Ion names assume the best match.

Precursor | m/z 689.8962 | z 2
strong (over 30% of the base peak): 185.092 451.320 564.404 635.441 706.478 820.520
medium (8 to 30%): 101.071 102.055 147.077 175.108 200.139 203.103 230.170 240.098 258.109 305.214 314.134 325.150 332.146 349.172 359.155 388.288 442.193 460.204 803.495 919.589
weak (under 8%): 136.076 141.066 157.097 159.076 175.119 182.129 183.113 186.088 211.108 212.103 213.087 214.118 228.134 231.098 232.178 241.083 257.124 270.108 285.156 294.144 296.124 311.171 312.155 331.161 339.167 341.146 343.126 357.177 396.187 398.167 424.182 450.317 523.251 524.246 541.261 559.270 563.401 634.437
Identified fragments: 451.320 -> y_1 +K[TMTpro], 564.404 -> y_2 +L, 635.441 -> y_3 +A, 706.478 -> y_4 +A, 820.520 -> y_5 +N, 919.589 -> y_6 +V, 203.103 -> b_2 +TT, 332.146 -> b_3 +E, 460.204 -> b_4 +Q, 559.270 -> b_5 +V, 803.495 -> y_5-NH3, 185.092 -> b_2-H2O, 314.134 -> b_3-H2O, 442.193 -> b_4-H2O, 541.261 -> b_5-H2O, 175.108 -> a_2, 186.088 -> int. NA, 200.139 -> int. QV-CO, 213.087 -> int. TE-H2O, 214.118 -> int. VN, 228.134 -> int. QV, 231.098 -> int. TE, 240.098 -> int. EQ-H2O, 257.124 -> int. NAA, 258.109 -> int. EQ, 285.156 -> int. VNA, 339.167 -> int. EQV-H2O, 341.146 -> int. TEQ-H2O, 357.177 -> int. EQV, 359.155 -> int. TEQ, 101.071 -> immonium Q, 102.055 -> immonium E, 305.214 -> tag ion
Top candidate: TTEQVNAALK[TMTpro]
Probability: 99%
Modifications: a TMTpro tag on K10; Chemical formula: C53[13C]7H104N14[15N]2O20; Precursor error: -0.7 ppm; Intensity explained: 78%; Measured neutral mass: 1377.778 Da

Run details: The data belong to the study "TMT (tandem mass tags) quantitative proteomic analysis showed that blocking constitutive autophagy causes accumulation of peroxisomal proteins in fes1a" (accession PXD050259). The specimen is from Arabidopsis thaliana. Experimental condition: material: seedlings; medium: MS solid medium. Cleaved with trypsin. Spectra were acquired by HCD fragmentation; the instrument was Q Exactive HF.